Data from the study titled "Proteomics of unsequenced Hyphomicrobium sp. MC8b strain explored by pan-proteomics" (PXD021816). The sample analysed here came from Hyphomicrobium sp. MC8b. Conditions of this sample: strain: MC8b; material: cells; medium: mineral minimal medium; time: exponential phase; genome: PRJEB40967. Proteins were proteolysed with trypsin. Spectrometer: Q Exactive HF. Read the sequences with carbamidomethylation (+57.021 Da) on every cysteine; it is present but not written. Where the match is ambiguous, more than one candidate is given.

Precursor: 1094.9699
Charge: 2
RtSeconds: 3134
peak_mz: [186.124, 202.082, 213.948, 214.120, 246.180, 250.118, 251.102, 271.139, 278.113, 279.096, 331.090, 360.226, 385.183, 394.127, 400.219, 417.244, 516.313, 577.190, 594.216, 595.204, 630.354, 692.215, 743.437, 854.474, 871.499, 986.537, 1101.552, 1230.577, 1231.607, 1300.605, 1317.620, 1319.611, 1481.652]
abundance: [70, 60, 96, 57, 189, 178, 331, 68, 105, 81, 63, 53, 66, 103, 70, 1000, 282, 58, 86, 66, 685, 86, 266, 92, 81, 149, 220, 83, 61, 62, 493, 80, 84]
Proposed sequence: N(deam)YDSNNYSEDDQINVGNVK
ID confidence: fairly high, 90%
Mods: deamidation on N1
Theoretical neutral mass: 2187.9192 Da
Precursor error: +2.7 ppm
Backbone bonds with an ion: 14 of 18
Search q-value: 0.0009
Precursor neutral mass: 2187.925 Da
Order taken from the database: N1-Y2, S4-N5, N6-Y7, V18-K19
Fragment assignments: 186.124 internal-NV-CO; 202.082 internal-SN; 214.120 internal-NV; 246.180 y2; 250.118 internal-NY-CO; 251.102 a2; 271.139 internal-NVG; 278.113 internal-NY; 279.096 b2; 360.226 y3; 385.183 internal-NVGN; 394.127 b3; 400.219 y4-NH3; 417.244 y4; 516.313 y5; 577.190 b5-H2O; 595.204 b5; 630.354 y6; 692.215 b6-NH3; 743.437 y7; 854.474 y8-NH3; 871.499 y8; 986.537 y9; 1101.552 y10; 1230.577 y11; 1300.605 y12-NH3; 1317.620 y12